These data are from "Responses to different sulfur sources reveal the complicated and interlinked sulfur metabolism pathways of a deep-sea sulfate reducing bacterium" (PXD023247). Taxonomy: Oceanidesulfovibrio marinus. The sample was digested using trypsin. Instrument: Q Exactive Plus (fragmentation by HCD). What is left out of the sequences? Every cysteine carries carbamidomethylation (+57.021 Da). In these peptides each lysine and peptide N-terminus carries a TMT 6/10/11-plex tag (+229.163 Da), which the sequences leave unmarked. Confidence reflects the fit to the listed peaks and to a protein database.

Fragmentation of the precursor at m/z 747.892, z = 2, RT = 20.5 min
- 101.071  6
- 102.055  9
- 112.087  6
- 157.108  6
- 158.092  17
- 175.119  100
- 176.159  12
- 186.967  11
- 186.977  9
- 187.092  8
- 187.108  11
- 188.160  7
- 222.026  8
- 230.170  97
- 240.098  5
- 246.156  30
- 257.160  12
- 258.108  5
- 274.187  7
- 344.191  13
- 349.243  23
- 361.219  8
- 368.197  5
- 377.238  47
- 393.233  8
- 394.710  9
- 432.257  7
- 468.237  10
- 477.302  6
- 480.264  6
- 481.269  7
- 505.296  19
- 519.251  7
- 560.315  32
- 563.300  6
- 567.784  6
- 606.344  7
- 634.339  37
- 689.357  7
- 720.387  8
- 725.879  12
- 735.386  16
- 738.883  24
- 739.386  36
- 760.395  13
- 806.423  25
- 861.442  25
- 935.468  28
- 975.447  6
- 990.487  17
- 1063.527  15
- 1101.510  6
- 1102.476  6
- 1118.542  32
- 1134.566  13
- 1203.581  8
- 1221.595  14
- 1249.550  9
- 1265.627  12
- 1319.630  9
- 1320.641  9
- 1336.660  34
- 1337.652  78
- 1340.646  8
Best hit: FQETAEQASVR
Estimated confidence: 0.99
Other candidates: none found
Mods: only the fixed ones; Chemical formula: C61[13C]4H104N17[15N]O22; Calculated monoisotopic mass: 1493.7677 Da; Share of listed intensity explained: 69%; Cleavages seen: 10 of 10; Neutral mass: 1493.769 Da; Residues whose order the peaks leave open: none
Annotation:
| m/z | ion |
|---|---|
| 101.071 | imm Q |
| 102.055 | imm E |
| 112.087 | imm R-NH3 |
| 157.108 | y1-H2O |
| 158.092 | y1-NH3 |
| 175.119 | y1 |
| 187.108 | internal-SV |
| 230.170 | tag ion |
| 240.098 | internal-QE-H2O |
| 257.160 | y2-NH3 |
| 258.108 | internal-QE |
| 274.187 | y2 |
| 344.191 | y3-NH3 |
| 349.243 | a1 |
| 361.219 | y3 |
| 377.238 | b1 |
| 432.257 | y4 |
| 477.302 | a2 |
| 505.296 | b2 |
| 560.315 | y5 |
| 606.344 | a3 |
| 634.339 | b3 |
| 689.357 | y6 |
| 735.386 | b4 |
| 738.883 | precursor-H2O²⁺ |
| 739.386 | precursor-H2O²⁺ M+1 |
| 760.395 | y7 |
| 806.423 | b5 |
| 861.442 | y8 |
| 935.468 | b6 |
| 990.487 | y9 |
| 1063.527 | b7 |
| 1101.510 | y10-NH3 |
| 1118.542 | y10 |
| 1134.566 | b8 |
| 1203.581 | b9-H2O |
| 1221.595 | b9 |